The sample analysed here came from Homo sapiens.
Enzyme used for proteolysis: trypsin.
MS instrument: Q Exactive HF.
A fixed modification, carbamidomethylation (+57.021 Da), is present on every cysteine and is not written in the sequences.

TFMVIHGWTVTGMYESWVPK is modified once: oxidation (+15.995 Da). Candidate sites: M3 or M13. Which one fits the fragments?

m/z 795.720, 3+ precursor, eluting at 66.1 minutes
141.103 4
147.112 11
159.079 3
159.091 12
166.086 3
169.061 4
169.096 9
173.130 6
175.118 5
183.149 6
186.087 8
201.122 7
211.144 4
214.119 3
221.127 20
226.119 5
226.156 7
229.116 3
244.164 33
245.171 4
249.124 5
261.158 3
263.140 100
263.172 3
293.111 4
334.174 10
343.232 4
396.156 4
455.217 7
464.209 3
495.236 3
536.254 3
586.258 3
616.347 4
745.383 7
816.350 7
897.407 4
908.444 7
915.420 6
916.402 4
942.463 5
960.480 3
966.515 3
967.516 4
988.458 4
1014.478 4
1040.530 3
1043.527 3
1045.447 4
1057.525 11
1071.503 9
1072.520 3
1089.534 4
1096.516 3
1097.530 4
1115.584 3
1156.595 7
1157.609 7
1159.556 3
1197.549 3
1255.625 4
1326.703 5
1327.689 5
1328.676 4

The modification resides on M3; written in full, TFM[Oxidation]VIHGWTVTGMYESWVPK. Checked against b3 at 396.156, b8 at 988.458 and b9 at 1089.534: M3 fits, no fit for M13.

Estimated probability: 0.99
Explained peaks:
147.112 → y1
244.164 → y2
343.232 → y3
616.347 → y5
908.444 → y7
1096.516 → y9
1197.549 → y10
249.124 → b2
396.156 → b3
495.236 → b4
745.383 → b6
988.458 → b8
1089.534 → b9
1071.503 → b18(2+)
226.156 → y2-H2O
536.254 → b9-H2O(2+)
221.127 → a2
960.480 → a8
159.091 → W immonium